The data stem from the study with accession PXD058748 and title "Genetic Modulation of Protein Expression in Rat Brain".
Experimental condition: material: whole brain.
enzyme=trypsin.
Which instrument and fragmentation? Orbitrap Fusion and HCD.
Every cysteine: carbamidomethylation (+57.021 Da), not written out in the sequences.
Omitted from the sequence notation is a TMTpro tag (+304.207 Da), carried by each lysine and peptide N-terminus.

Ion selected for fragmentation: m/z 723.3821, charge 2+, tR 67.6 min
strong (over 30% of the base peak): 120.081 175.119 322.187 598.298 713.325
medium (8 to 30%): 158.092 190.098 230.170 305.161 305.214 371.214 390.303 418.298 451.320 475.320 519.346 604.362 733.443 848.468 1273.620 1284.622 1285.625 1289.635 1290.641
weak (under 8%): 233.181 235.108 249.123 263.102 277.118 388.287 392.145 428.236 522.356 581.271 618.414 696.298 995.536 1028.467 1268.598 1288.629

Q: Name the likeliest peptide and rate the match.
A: {"LTVDDFEFR": "99%"}

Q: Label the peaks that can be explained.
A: 120.081 is Imm-F, 158.092 is y1-NH3+, 175.119 is y1+, 235.108 is int(DF-CO), 249.123 is int(FE-CO), 263.102 is int(DF), 277.118 is int(FE), 305.161 is y2-NH3+, 305.214 is tag ion, 322.187 is y2+, 390.303 is a1+, 392.145 is int(DFE), 418.298 is b1+, 519.346 is b2+, 581.271 is y4-NH3+, 598.298 is y4+, 618.414 is b3+, 696.298 is y5-NH3+, 713.325 is y5+, 733.443 is b4+, 848.468 is b5+, 995.536 is b6+, 1028.467 is y8+

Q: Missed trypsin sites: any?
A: No.

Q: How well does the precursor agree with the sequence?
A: Referenced to the computed m/z of 723.3834, the error is -1.8 ppm.

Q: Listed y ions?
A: y1, y2, y4, y5 and y8.